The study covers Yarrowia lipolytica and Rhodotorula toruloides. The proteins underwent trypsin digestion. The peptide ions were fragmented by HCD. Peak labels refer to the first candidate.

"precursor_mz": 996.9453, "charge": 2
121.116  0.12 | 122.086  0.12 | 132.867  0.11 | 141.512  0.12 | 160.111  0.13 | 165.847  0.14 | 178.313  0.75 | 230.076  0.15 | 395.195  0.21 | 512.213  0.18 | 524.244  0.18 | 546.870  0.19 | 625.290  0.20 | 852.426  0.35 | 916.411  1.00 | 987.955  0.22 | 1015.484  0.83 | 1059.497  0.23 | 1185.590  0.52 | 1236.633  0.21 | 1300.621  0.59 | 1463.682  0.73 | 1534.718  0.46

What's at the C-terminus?
Lysine [K].

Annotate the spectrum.
395.195 y3, 512.213 b6-H2O, 524.244 y4, 625.290 y5, 916.411 y8, 987.955 p-H2O²⁺, 1015.484 y9, 1185.590 y11, 1300.621 y12, 1463.682 y13, 1534.718 y14

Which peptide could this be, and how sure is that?
GTNDAAYDGIVGAYTETM[+15.9949]K (very high, 99%)